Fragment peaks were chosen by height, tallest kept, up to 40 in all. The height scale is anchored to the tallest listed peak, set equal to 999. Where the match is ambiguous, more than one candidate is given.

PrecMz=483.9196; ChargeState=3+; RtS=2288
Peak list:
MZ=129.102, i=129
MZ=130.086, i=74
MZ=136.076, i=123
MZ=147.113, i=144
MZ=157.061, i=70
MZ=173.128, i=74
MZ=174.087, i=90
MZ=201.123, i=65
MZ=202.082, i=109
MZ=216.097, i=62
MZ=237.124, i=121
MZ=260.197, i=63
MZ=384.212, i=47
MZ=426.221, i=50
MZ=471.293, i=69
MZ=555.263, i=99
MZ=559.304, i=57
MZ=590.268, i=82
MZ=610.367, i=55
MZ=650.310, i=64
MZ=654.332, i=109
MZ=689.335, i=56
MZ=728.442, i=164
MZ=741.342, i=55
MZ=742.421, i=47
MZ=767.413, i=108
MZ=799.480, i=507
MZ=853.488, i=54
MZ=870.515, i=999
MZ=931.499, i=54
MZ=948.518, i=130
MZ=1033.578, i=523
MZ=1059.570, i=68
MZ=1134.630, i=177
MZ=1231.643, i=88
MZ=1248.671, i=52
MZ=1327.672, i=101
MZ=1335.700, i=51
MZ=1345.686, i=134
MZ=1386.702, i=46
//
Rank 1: NSNTYAATRPNLK
Confidence: 0.99
Modifications: none; Theoretical neutral mass: 1448.7372 Da; Precursor error: -0.2 ppm; Share of listed intensity explained: 69%; Protein match: CoA-binding domain-containing protein (g.8941, A0A1B6EQS4); Residues: 21-33; Neutral mass: 1448.737 Da; Cleavage: one end was not made by the enzyme
Peak labels:
870.52: y8
1033.58: y9
799.48: y7
1134.63: y10
728.44: y6
147.11: y1
129.10: y1-H2O
136.08: immonium Y
202.08: b2
174.09: a2
1231.64: y11-NH3
130.09: y1-NH3
471.29: y4
260.20: y2
216.10: int. NT
559.30: y10-NH3++
610.37: y5-NH3
853.49: y8-NH3
1248.67: y11
1335.70: y12

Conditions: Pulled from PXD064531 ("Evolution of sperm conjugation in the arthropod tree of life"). Experimental condition: organism: Cuerna striata; material: spermatostyles (pooled from several males); extract: SDS-PAGE gel slice, in-gel tryptic digest; fraction: gel slice 2. Protein digestion was performed with trypsin. Acquired on Orbitrap Fusion Lumos.